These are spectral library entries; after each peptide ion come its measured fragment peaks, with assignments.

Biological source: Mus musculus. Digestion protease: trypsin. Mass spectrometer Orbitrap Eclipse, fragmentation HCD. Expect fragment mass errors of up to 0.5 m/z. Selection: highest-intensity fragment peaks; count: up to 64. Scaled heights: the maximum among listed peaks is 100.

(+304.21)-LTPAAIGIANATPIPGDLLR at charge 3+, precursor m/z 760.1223
- 230.2 | 9;
- 270.2 | 7;
- 299.7 | 8;
- 305.2 | 10;
- 336.0 | 12 = y6^2;
- 344.4 | 17;
- 355.2 | 8;
- 380.0 | 39 = b5^2;
- 383.3 | 7;
- 401.4 | 20 = y3;
- 418.4 | 24 = b1;
- 427.4 | 7;
- 436.5 | 30;
- 451.3 | 18;
- 452.4 | 7;
- 465.1 | 73 = b7^2;
- 475.5 | 10;
- 489.5 | 12;
- 501.3 | 8;
- 519.4 | 37 = b2;
- 521.6 | 15;
- 522.3 | 7;
- 529.4 | 7;
- 548.5 | 9;
- 557.1 | 12 = b9^2;
- 598.6 | 7 = b3-H2O;
- 632.5 | 13;
- 649.8 | 45 = b11^2;
- 653.5 | 13 = y6-NH3;
- 654.5 | 7 = y6-NH3 M+1;
- 661.6 | 15;
- 670.7 | 69 = y6;
- 675.6 | 7;
- 687.6 | 39 = b4;
- 703.6 | 13;
- 704.6 | 9;
- 714.2 | 7;
- 730.6 | 8 = a5;
- 732.6 | 12;
- 733.6 | 11;
- 742.5 | 7;
- 744.4 | 17;
- 816.6 | 8;
- 817.6 | 11;
- 871.7 | 16 = b6;
- 875.6 | 11;
- 876.5 | 9;
- 880.7 | 100 = y8;
- 881.8 | 53 = y8 M+1;
- 928.8 | 69 = b7;
- 929.7 | 32 = b7 M+1;
- 981.7 | 28 = y9;
- 982.7 | 24;
- 988.8 | 14;
- 989.7 | 10;
- 1042.0 | 8 = b8;
- 1052.8 | 13 = y10 or b19^2;
- 1053.8 | 10;
- 1149.8 | 7 = y11-NH3;
- 1166.9 | 28 = y11;
- 1167.9 | 18 = y11 M+1;
- 1220.8 | 11 = y12-NH3;
- 1237.9 | 18 = y12;
- 1239.0 | 14 = y12 M+1
Reliability: 99%

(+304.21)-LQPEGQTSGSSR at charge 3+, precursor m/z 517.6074
- 209.2 | 3;
- 227.1 | 17;
- 230.2 | 5;
- 259.7 | 3;
- 269.1 | 4;
- 273.7 | 7;
- 284.2 | 5;
- 286.3 | 3;
- 287.2 | 4;
- 301.2 | 4;
- 305.4 | 13;
- 322.2 | 4;
- 352.8 | 4;
- 357.5 | 3;
- 389.3 | 3 = y4-NH3;
- 390.4 | 9 = y8^2 or a1;
- 406.4 | 14 = y4;
- 412.3 | 6;
- 417.2 | 5;
- 418.4 | 56 = b1;
- 419.4 | 9 = b1 M+1;
- 435.5 | 13;
- 451.5 | 7;
- 485.2 | 15;
- 493.3 | 24 = y5;
- 494.0 | 3;
- 494.6 | 7;
- 496.2 | 3;
- 503.4 | 9 = y10^2;
- 508.6 | 8;
- 529.7 | 5;
- 545.4 | 3;
- 546.5 | 100 = b2;
- 547.5 | 10 = b2 M+1;
- 576.5 | 3;
- 594.4 | 34 = y6;
- 595.4 | 3 = y6 M+1;
- 599.5 | 3;
- 615.5 | 4 = a3;
- 617.6 | 5;
- 661.4 | 4;
- 722.5 | 11 = y7;
- 730.6 | 6;
- 761.4 | 5;
- 762.6 | 9;
- 772.7 | 7 = b4;
- 779.7 | 49 = y8;
- 829.7 | 4 = b5;
- 856.6 | 5;
- 859.6 | 5;
- 860.5 | 7;
- 872.6 | 13;
- 873.6 | 31;
- 874.6 | 21;
- 875.6 | 12;
- 876.6 | 19;
- 877.6 | 23;
- 878.6 | 28;
- 879.9 | 38;
- 890.5 | 5 = y9-H2O;
- 891.7 | 4;
- 908.7 | 12;
- 987.7 | 4;
- 1005.6 | 12 = y10
Reliability: 99%

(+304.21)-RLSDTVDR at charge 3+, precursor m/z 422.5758
- 215.1 | 8;
- 230.2 | 8;
- 231.3 | 13 = b1^2;
- 244.2 | 6;
- 263.0 | 7;
- 273.1 | 19;
- 290.3 | 7 = y2;
- 296.6 | 7;
- 304.2 | 9;
- 305.2 | 19;
- 322.2 | 9;
- 323.3 | 8;
- 337.6 | 7;
- 353.0 | 13;
- 364.5 | 8;
- 374.1 | 6;
- 388.3 | 9;
- 388.9 | 37 = b4^2;
- 389.6 | 11;
- 406.4 | 8;
- 407.3 | 8;
- 408.3 | 11;
- 413.5 | 12;
- 416.6 | 13;
- 417.4 | 9;
- 419.1 | 9;
- 425.4 | 11;
- 430.3 | 6;
- 434.4 | 8;
- 439.3 | 14 = b5^2;
- 444.4 | 21;
- 451.4 | 18;
- 472.4 | 6 = y4-H2O;
- 474.9 | 6;
- 488.8 | 9;
- 490.6 | 60 = y4;
- 509.8 | 8;
- 524.3 | 8;
- 531.4 | 6;
- 532.7 | 6;
- 544.8 | 13;
- 546.5 | 50 = a2 or b7^2;
- 547.7 | 9;
- 548.5 | 8;
- 553.4 | 78;
- 555.0 | 72;
- 556.3 | 100;
- 557.9 | 6;
- 567.3 | 9;
- 570.1 | 11;
- 605.4 | 17 = y5;
- 616.4 | 11;
- 619.1 | 7;
- 621.5 | 6;
- 622.5 | 6;
- 650.5 | 7;
- 674.7 | 10;
- 692.6 | 22 = y6;
- 728.4 | 6;
- 805.5 | 20 = y7;
- 931.8 | 9;
- 933.4 | 6;
- 934.6 | 6;
- 936.6 | 6
Reliability: 99%

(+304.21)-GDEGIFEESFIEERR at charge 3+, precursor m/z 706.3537
- 207.2 | 6;
- 230.2 | 10;
- 230.8 | 8 = y3^2;
- 233.3 | 9;
- 277.3 | 10;
- 305.1 | 10;
- 323.4 | 6;
- 331.2 | 11 = y2;
- 388.6 | 11;
- 439.4 | 6;
- 447.3 | 6;
- 452.5 | 6;
- 460.3 | 7;
- 468.8 | 17 = y7^2;
- 469.6 | 9;
- 477.4 | 14 = b2;
- 507.7 | 6;
- 522.6 | 7;
- 533.3 | 6 = y8^2;
- 534.1 | 9;
- 572.5 | 16 = y4-NH3;
- 589.2 | 11 = y4 or y9-H2O^2;
- 606.5 | 7 = b3;
- 663.7 | 35 = b4;
- 667.8 | 7;
- 672.0 | 7;
- 674.8 | 8;
- 685.6 | 13 = y5-NH3;
- 700.5 | 6;
- 702.6 | 10 = y5;
- 708.5 | 6 = b10^2;
- 724.2 | 8;
- 748.5 | 12 = a5;
- 749.6 | 8;
- 756.5 | 7;
- 776.6 | 43 = b5;
- 789.7 | 6;
- 795.0 | 7;
- 807.1 | 11;
- 821.2 | 30 = y13^2;
- 822.3 | 7;
- 833.2 | 7;
- 919.5 | 6 = y7-NH3;
- 920.5 | 10;
- 923.6 | 11 = b6;
- 936.8 | 7;
- 970.0 | 8;
- 970.8 | 11;
- 971.9 | 15;
- 972.7 | 16;
- 973.4 | 6;
- 973.8 | 9;
- 979.4 | 71;
- 980.2 | 25;
- 981.2 | 100;
- 982.5 | 58;
- 993.7 | 9;
- 995.7 | 17;
- 1052.7 | 8 = b7;
- 1177.8 | 9;
- 1181.7 | 8 = b8;
- 1194.8 | 7 = y9;
- 1324.9 | 11;
- 1325.9 | 8
Reliability: 99%

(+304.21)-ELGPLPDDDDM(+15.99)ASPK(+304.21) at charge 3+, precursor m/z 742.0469
- 230.2 | 8;
- 272.2 | 5;
- 274.7 | 14;
- 300.1 | 5;
- 305.3 | 9;
- 314.0 | 4;
- 323.2 | 7;
- 327.2 | 4;
- 360.0 | 5;
- 388.3 | 3;
- 434.3 | 14 = b1;
- 443.2 | 13;
- 451.6 | 28 = y1;
- 508.4 | 5;
- 530.4 | 4;
- 540.1 | 7;
- 546.2 | 8;
- 547.4 | 19 = b2;
- 548.5 | 100 = y2;
- 549.5 | 7 = y2 M+1;
- 558.2 | 26;
- 559.1 | 6;
- 564.3 | 3;
- 604.5 | 19 = b3;
- 605.7 | 6 = b3 M+1;
- 606.7 | 5;
- 616.8 | 5;
- 623.4 | 5;
- 635.6 | 28 = y3;
- 641.6 | 4;
- 674.0 | 4;
- 676.5 | 9;
- 678.6 | 4;
- 688.0 | 5;
- 694.7 | 4;
- 701.4 | 8 = b4;
- 705.4 | 18;
- 706.7 | 22 = y4;
- 737.8 | 4;
- 776.5 | 4;
- 785.6 | 6;
- 786.6 | 22 = b12-H2O^2 or a5;
- 787.6 | 10;
- 793.2 | 4;
- 796.7 | 7;
- 798.0 | 3;
- 803.3 | 5;
- 807.4 | 4;
- 809.8 | 5;
- 813.6 | 4;
- 814.8 | 99 = b5;
- 816.3 | 6;
- 863.4 | 7;
- 878.2 | 4;
- 887.7 | 5;
- 893.9 | 3;
- 1003.6 | 4;
- 1019.8 | 4;
- 1026.7 | 5 = b7;
- 1033.7 | 4;
- 1060.6 | 4;
- 1141.8 | 4 = b8;
- 1143.0 | 4;
- 1372.0 | 6
Reliability: 99%

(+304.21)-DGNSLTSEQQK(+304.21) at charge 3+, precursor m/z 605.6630
- 217.1 | 12;
- 230.2 | 7;
- 240.1 | 21;
- 281.2 | 10;
- 282.0 | 12;
- 305.3 | 11;
- 325.8 | 12;
- 330.9 | 24;
- 337.4 | 13;
- 339.8 | 13;
- 345.5 | 38;
- 374.0 | 9;
- 387.4 | 17 = b5-H2O^2;
- 388.3 | 12;
- 396.3 | 7 = b5^2;
- 420.4 | 13 = b1;
- 429.3 | 14;
- 437.9 | 14 = b6-H2O^2;
- 438.5 | 13;
- 446.9 | 39 = b6^2;
- 450.9 | 7;
- 451.5 | 100 = y1;
- 452.4 | 21 = y1 M+1;
- 467.4 | 8;
- 472.2 | 6;
- 473.0 | 12;
- 477.3 | 8 = b2;
- 481.3 | 8;
- 481.8 | 7;
- 561.4 | 7;
- 562.5 | 28 = y2-NH3;
- 563.6 | 8 = y2-NH3 M+1;
- 579.5 | 61 = y2;
- 580.5 | 15 = y2 M+1;
- 591.4 | 35 = b3;
- 592.5 | 9 = b3 M+1;
- 650.7 | 13;
- 660.5 | 34 = b4-H2O;
- 661.5 | 9 = b4-H2O M+1;
- 678.5 | 89 = b4;
- 679.6 | 27 = b4 M+1;
- 690.8 | 35;
- 707.6 | 26 = y3;
- 708.7 | 8 = y3 M+1;
- 763.5 | 13;
- 764.6 | 8;
- 773.6 | 11 = b5-H2O;
- 774.4 | 7 = b5-H2O M+1;
- 791.6 | 45 = b5;
- 792.7 | 22 = b5 M+1;
- 836.6 | 9 = y4;
- 848.7 | 8;
- 874.6 | 8 = b6-H2O;
- 875.6 | 8;
- 892.6 | 26 = b6;
- 893.7 | 15 = b6 M+1;
- 923.7 | 11 = y5;
- 924.6 | 8 = y5 M+1;
- 961.6 | 11 = b7-H2O;
- 962.6 | 7;
- 979.7 | 8 = b7;
- 1024.7 | 7 = y6;
- 1108.8 | 11 = b8;
- 1109.8 | 8 = b8 M+1
Reliability: 99%